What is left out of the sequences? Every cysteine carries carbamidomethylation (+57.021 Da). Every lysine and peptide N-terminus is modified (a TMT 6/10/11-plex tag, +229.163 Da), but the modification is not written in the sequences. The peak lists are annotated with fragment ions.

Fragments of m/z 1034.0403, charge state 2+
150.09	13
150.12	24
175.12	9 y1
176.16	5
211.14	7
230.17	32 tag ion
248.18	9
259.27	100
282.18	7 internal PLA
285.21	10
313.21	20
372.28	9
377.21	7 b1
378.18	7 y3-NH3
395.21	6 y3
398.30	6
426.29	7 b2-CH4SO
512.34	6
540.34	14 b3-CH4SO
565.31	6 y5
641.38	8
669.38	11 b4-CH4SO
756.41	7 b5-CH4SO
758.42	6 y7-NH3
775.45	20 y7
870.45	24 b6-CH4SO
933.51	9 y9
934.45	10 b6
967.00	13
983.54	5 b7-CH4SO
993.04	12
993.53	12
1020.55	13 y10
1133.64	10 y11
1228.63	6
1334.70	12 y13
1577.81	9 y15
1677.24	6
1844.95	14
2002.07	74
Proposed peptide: M(ox)LNESNISGTPLAVGYR (prob. 99%)
PTMs: oxidation on M1
Chemical formula: C86[13C]4H148N23[15N]O29S
Monoisotopic mass: 2066.0669 Da
Explained intensity: 40%
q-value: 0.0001
Species: Bacillus subtilis
Residues whose order the peaks leave open: N3-E4, S5-N6, G9-T10, P11-L12, A13-V14, G15-Y16

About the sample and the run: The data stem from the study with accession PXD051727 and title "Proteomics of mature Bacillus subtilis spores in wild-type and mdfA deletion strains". The sample material stems from Bacillus subtilis PY79. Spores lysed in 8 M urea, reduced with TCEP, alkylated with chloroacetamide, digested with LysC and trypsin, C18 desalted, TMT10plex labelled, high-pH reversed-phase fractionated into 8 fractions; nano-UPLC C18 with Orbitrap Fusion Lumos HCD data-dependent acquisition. Sample details: strain: PY79; material: mature spores; extract: high pH reversed-phase peptide fraction; fraction: 6. The enzyme used for digestion was trypsin.